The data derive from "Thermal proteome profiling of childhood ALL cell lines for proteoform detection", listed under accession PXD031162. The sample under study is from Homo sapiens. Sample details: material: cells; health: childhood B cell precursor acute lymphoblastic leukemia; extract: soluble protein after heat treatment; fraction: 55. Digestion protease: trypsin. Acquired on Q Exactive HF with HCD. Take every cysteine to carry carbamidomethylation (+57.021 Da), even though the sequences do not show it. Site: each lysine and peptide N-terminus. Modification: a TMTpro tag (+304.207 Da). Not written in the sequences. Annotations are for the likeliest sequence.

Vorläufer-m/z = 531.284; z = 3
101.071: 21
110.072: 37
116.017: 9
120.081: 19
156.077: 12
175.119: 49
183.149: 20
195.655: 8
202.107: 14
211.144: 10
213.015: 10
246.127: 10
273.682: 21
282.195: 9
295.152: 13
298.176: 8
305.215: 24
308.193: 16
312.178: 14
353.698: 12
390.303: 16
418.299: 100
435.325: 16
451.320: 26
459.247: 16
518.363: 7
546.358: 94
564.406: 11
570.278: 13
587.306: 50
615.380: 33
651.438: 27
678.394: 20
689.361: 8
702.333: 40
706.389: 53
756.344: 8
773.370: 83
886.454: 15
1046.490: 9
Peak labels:
101.071,immonium Q
110.072,immonium H
120.081,immonium F
175.119,y1
295.152,y2-17
305.215,whole tag
312.178,y2
390.303,a1
418.299,b1
459.247,y3
518.363,a2
546.358,b2
570.278,y4-17
587.306,y4
678.394,a3
689.361,b3-17
702.333,y5
706.389,b3
756.344,y6-17
773.370,y6
886.454,y7
1046.490,y8
Leading candidate: LQCIADQFHR
Assignment confidence: confident, 99%
Elemental formula: C63[13C]7H111N19[15N]2O19S
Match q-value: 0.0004
Source protein: Bcl-2-modifying factor (BMF, Q96LC9)
Position in protein: 137-146
Taxon: Homo sapiens
Observed mass: 1590.830 Da